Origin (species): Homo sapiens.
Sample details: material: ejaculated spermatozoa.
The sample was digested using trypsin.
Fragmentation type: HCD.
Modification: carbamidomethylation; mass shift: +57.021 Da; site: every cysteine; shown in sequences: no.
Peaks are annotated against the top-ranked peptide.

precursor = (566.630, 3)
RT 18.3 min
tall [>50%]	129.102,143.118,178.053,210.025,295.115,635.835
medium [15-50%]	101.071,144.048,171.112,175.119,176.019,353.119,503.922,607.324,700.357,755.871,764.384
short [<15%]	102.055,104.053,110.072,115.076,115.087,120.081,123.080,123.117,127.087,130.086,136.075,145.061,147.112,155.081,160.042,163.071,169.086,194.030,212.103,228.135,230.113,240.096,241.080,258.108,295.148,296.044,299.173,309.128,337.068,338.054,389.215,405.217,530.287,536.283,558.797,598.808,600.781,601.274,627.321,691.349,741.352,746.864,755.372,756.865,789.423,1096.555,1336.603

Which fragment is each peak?
- y1, 175.12
- y3, 389.22
- y4, 536.28
- y7, 789.42
- y10^2, 530.29
- y11^2, 558.80
- y12^2, 607.32
- y13^2, 635.84
- y14^2, 700.36
- y15^2, 764.38
- b2, 171.11
- b3, 299.17
- y12-NH3^2, 598.81
- y13-NH3^2, 627.32
- y14-H2O^2, 691.35
- y15-NH3^2, 755.87
- a2, 143.12
- GP-CO internal, 127.09
- GP internal, 155.08
- GPG internal, 212.10
- VQ internal, 228.14
- QE-CO internal, 230.11
- QE-H2O internal, 240.10
- QE internal, 258.11
- Q immonium, 101.07
- E immonium, 102.06
- F immonium, 120.08

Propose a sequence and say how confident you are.
AVQEGPGGGRGPVFVDR (99%)

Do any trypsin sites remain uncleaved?
1; cleavage was missed after R10.

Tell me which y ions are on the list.
y1, y3, y4, y7, y10, y11, y12, y13, y14 and y15.

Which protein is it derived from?
Cilia- and flagella- associated protein 210 (CFAP210, Q0VFZ6), residues 496 to 512.

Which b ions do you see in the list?
b2 and b3.